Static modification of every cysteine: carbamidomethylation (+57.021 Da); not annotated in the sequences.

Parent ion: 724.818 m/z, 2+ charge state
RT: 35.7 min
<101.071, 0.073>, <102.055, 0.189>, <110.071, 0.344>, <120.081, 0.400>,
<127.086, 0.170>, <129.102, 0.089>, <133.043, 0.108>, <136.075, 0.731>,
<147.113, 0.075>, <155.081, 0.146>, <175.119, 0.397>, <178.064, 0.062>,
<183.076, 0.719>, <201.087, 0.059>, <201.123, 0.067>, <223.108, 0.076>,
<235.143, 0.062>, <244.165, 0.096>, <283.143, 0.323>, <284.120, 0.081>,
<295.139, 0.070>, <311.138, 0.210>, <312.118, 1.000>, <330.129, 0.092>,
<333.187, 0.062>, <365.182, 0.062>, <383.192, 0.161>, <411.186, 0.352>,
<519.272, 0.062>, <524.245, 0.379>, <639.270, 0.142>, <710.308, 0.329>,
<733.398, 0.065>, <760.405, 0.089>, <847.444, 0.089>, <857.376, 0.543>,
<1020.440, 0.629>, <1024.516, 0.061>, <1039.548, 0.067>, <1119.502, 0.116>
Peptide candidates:
1. [Acetyl]-TGEVYFADSFDR (0.99)
Modifications: acetylation on the N-terminus
Explained intensity: 75%
Cleavages seen: 8 of 11
Order not shown by the fragments: T1-G2, S9-D11
Fragment assignments:
ion	m/z
y1	175.119
y4	524.245
y5	639.270
y6	710.308
y7	857.376
y8	1020.440
y9	1119.502
b2	201.087
b3	330.129
b2-18	183.076
b3-18	312.118
b4-18	411.186
internal YF-28	283.143
internal YF	311.138
immonium E	102.055
immonium F	120.081
immonium Y	136.075

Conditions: Organism(s): Homo sapiens. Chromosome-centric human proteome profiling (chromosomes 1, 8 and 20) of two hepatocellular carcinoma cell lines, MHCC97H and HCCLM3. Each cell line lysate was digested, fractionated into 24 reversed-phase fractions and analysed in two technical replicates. The sample: run type: fraction series; strain: MHCC97H; material: cells; health: hepatocellular carcinoma; method: Q Exactive, data-dependent LC-MS/MS. Fragmentation | HCD.